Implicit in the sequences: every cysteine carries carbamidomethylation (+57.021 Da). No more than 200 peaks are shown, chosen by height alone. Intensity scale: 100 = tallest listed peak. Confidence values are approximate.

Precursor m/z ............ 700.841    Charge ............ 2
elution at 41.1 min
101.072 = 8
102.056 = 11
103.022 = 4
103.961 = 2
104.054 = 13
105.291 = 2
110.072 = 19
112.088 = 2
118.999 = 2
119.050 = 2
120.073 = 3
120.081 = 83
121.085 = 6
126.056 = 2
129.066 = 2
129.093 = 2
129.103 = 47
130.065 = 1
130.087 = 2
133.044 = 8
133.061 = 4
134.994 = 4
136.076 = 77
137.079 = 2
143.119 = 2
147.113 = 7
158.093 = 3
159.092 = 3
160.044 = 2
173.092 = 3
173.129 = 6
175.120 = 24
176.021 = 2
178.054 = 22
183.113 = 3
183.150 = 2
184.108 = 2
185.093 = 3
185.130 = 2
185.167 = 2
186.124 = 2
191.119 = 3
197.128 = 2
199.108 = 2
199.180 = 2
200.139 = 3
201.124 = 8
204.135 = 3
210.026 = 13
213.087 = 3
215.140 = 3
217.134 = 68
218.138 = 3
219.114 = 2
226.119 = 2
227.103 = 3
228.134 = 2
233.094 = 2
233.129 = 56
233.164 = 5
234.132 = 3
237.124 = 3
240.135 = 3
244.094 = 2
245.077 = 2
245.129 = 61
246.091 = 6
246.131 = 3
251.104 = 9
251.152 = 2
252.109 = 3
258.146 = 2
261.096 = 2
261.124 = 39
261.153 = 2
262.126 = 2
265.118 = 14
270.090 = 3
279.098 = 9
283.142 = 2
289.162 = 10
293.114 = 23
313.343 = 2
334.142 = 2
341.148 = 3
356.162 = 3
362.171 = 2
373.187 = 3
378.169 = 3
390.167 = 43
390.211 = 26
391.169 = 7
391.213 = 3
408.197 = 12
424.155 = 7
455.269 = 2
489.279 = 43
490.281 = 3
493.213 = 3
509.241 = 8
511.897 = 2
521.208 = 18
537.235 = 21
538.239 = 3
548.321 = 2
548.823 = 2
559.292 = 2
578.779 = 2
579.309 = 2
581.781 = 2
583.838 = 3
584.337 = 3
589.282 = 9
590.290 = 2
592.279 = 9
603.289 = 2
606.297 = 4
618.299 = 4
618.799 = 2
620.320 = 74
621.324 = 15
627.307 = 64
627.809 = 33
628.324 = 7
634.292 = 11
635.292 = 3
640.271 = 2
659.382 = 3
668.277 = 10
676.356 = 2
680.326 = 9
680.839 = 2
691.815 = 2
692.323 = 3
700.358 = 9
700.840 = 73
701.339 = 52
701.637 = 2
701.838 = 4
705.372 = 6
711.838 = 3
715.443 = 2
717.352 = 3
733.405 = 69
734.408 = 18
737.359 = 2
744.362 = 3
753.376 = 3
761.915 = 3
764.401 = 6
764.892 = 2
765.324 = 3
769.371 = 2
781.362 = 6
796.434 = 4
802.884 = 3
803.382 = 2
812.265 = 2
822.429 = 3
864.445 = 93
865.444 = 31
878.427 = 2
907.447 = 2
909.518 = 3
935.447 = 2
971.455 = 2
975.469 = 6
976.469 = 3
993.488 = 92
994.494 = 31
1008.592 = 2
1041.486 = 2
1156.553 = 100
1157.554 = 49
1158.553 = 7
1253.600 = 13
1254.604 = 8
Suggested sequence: FPYEMLMVTNR
Probability: 0.99
Formula: C63H97N15O17S2 | Matched intensity: 78% | Backbone bonds with an ion: 10 of 10 | Organism: Homo sapiens | Neutral mass: 1399.667 Da | Order not fixed by the main ion series: none
Explained peaks:
ion	m/z
y_1	175.120
y_2	289.162
y_3	390.211
y_4	489.279
y_5	620.320
y_6	733.405
y_7	864.445
y_8	993.488
y_9	1156.553
y_9++	578.779
y_10	1253.600
y_10++	627.307
b_2	245.129
b_3	408.197
b_4	537.235
b_5	668.277
b_6	781.362
y_1-NH3	158.093
y_3-NH3	373.187
y_5-NH3	603.289
y_10-H2O++	618.299
a_2	217.134
a_4	509.241
parent-NH3++	692.323
parent++	700.840
int(VT-CO)	173.129
int(VT-H2O)	183.113
int(VT)	201.124
int(PY-CO)	233.129
int(PY)	261.124
int(YE-CO)	265.118
int(YE)	293.114
int(PYE)	390.167
int(YEM)	424.155
int(PYEM)	521.208
int(PYEML)	634.292
immonium E	102.056
immonium M	104.054
immonium R-NH3	112.088
immonium F	120.081
immonium Y	136.076
immonium F isotope	121.085
immonium Y isotope	137.079
a_2 isotope	218.138
int(PY-CO) isotope	234.132
b_2 isotope	246.131
int(PY) isotope	262.126
int(PYE) isotope	391.169
y_3 isotope	391.213
y_4 isotope	490.281
b_4 isotope	538.239
y_10-H2O++ isotope	618.799
y_5 isotope	621.324
y_10++ isotope	627.809
int(PYEML) isotope	635.292
parent++ isotope	701.339
parent++ 2nd isotope	701.838
y_6 isotope	734.408
y_7 isotope	865.444
y_8 isotope	994.494
y_9 isotope	1157.554
y_9 2nd isotope	1158.553
y_10 isotope	1254.604

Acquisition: Taxonomy: Homo sapiens. Experimental condition: strain: HUVEC; material: endothelial cell lysate immunoprecipitate; treatment: VEGF; time: 10 min; extract: control IP (mouse IgG); method: nanoLC-MS/MS Q Exactive, label-free DDA. Fragmentation used: HCD.